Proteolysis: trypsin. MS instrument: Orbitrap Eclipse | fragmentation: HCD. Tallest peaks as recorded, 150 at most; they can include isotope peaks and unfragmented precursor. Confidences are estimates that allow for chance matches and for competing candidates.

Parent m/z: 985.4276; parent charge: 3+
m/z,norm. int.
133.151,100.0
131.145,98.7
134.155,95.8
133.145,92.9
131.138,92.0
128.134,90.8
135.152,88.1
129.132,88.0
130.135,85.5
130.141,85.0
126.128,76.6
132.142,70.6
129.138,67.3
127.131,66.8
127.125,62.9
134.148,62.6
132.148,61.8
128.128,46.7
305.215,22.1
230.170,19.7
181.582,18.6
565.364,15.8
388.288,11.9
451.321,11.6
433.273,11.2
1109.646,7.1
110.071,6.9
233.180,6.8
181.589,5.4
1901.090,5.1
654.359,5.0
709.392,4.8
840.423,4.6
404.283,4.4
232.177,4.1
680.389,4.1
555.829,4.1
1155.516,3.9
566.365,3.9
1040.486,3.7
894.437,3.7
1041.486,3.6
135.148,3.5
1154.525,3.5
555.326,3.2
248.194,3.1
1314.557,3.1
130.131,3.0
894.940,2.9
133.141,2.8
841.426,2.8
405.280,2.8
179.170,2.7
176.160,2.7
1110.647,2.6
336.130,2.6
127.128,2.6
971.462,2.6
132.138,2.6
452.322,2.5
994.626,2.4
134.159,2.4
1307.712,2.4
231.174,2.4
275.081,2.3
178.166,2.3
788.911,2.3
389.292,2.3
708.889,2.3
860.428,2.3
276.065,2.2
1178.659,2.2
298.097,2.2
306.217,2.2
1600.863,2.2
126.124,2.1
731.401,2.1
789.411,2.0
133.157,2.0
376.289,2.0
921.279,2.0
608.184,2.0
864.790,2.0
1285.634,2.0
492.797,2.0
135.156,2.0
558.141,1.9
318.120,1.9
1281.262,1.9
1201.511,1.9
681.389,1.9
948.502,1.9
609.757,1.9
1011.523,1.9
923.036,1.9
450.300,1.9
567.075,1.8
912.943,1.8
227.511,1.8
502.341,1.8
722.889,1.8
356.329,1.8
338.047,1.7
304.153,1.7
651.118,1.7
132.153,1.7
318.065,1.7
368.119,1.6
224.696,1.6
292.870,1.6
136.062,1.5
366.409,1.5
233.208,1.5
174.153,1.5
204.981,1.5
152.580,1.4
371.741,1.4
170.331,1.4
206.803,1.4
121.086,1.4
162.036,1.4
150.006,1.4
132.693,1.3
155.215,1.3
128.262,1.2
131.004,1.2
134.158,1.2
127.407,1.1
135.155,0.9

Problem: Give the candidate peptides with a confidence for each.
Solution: [TMTpro]-QK[TMTpro]EDS[Phospho]EHC[Carbamidomethyl]NS[Phospho]MC[Carbamidomethyl]DNK[TMTpro]
Posterior probability: 99%

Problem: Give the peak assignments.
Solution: 451.321 (y1); 565.364 (y2); 680.389 (y3); 840.423 (y4); 971.462 (y5); 433.273 (b1); 994.626 (b3); 1109.646 (b4); 555.326 (b4 2+); 1040.486 (y6-H3PO4); 1154.525 (y7-H3PO4); 1314.557 (y8-H3PO4); 1178.659 (b5-H3PO4); 1307.712 (b6-H3PO4); 654.359 (b6-H3PO4 2+); 722.889 (b7-H3PO4 2+); 405.280 (a1); 110.071 (immonium H); 305.215 (whole tag); 126.124 (reporter ion); 126.128 (reporter ion); 127.125 (reporter ion); 127.128 (reporter ion); 127.131 (reporter ion); 128.128 (reporter ion); 128.134 (reporter ion); 129.132 (reporter ion); 129.138 (reporter ion); 130.131 (reporter ion); 130.135 (reporter ion); 130.141 (reporter ion); 131.138 (reporter ion); 131.145 (reporter ion); 132.138 (reporter ion); 132.142 (reporter ion); 132.148 (reporter ion); 132.153 (reporter ion); 133.141 (reporter ion); 133.145 (reporter ion); 133.151 (reporter ion); 133.157 (reporter ion); 134.148 (reporter ion); 134.155 (reporter ion); 134.158 (reporter ion); 134.159 (reporter ion); 135.148 (reporter ion); 135.152 (reporter ion); 135.155 (reporter ion); 135.156 (reporter ion); 306.217 (whole tag isotope); 452.322 (y1 isotope); 555.829 (b4 2+ isotope); 566.365 (y2 isotope); 681.389 (y3 isotope); 841.426 (y4 isotope); 1041.486 (y6-H3PO4 isotope); 1110.647 (b4 isotope)

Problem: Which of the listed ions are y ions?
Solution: y1, y2, y3, y4 and y5.

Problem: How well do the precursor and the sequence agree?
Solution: Expected m/z 985.4282; deviation -0.6 ppm.